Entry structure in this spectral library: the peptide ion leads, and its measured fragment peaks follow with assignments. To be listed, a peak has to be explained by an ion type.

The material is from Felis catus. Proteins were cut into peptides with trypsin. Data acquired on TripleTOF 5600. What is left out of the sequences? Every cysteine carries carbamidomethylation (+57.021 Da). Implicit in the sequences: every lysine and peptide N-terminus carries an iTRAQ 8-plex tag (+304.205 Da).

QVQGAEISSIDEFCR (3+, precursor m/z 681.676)
158.093	18	y1-NH3
175.119	53	y1
318.126	23	y2-NH3
433.271	100	b1
482.221	28	y3
532.335	51	b2
611.268	31	y4
632.403	23	a3
717.421	50	b4
726.293	39	y5
788.460	25	b5
839.356	14	y6
917.499	41	b6
926.400	20	y7
1013.429	21	y8
Match confidence: 0.99

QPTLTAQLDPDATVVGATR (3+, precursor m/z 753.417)
145.098	6	int(TA-CO)
171.112	4	int(PT-CO)
173.092	5	int(TA)
175.118	9	y1
181.097	7	int(PT-H2O)
185.092	6	int(DP-CO)
199.106	4	int(PT)
200.104	5	int(AQ)
213.087	14	int(DP)
259.141	3	y2-NH3
284.125	9	int(PDA)
305.213	6	tag ion
328.115	4	int(DPD)
357.177	3	int(QLD)
385.170	5	int(PDAT)
404.228	14	y4
405.278	8	a1
433.270	100	b1
484.242	4	int(PDATV)
486.273	4	y5-NH3
503.295	17	y5
602.356	12	y6
613.355	14	b3-H2O
631.376	11	b3
703.410	13	y7
726.450	5	b4-H2O
744.459	14	b4
774.451	37	y8
827.501	8	b5-H2O
845.511	7	b5
889.465	9	y9
916.550	6	b6
968.528	5	y10-H2O
986.531	81	y10
1044.598	12	b7
1101.566	11	y11
1214.632	6	y12
1272.730	4	b9
Match confidence: 0.99